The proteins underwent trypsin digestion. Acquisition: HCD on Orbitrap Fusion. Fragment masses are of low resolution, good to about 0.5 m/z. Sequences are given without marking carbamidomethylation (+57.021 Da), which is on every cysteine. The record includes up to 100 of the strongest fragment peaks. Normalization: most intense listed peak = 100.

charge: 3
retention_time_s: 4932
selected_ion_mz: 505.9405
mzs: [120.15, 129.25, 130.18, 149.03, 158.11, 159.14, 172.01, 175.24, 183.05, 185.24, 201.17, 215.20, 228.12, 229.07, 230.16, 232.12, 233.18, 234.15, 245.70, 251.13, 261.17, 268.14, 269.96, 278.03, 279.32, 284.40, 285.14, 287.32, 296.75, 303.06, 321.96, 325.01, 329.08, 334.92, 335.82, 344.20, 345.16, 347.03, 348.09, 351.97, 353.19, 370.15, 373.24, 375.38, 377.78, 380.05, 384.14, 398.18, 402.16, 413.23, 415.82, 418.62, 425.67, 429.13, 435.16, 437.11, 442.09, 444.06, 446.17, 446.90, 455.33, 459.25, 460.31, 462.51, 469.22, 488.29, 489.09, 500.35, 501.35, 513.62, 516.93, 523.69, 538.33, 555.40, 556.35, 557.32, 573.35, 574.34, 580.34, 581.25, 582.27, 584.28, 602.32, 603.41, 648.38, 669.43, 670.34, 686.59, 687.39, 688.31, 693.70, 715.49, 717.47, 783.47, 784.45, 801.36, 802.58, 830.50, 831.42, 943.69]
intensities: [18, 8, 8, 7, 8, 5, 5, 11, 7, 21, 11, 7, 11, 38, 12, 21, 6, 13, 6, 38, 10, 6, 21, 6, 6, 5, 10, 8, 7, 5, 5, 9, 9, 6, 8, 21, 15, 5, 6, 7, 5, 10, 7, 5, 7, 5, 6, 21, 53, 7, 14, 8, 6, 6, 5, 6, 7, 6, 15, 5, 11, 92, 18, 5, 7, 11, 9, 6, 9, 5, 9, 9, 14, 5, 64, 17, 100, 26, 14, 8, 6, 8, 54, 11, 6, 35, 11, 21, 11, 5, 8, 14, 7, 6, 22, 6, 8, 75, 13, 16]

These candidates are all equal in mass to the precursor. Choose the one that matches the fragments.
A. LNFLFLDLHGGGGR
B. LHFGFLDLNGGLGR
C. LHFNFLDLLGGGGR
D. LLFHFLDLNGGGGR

Best fit: B
b and y ion matches: 6 for A, 21 for B, 8 for C and 7 for D.

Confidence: 99%
Labelled peaks: F immonium = 120.15 | y1-NH3+ = 158.11 | y1+ = 175.24 | b4++ = 228.12 | y2+ = 232.12 | b2+ = 251.13 | y6++ = 287.32 | a3+ = 370.15 | b3+ = 398.18 | y4+ = 402.16 | b7++ = 415.82 | b4+ = 455.33 | y5+ = 459.25 | y5+ 13C = 460.31 | y6+ = 573.35 | y6+ 13C = 574.34 | b5-H2O+ = 584.28 | b5+ = 602.32 | b5+ 13C = 603.41 | b6+ = 715.49 | y8+ = 801.36 | b7+ = 830.50 | b7+ 13C = 831.42 | b8+ = 943.69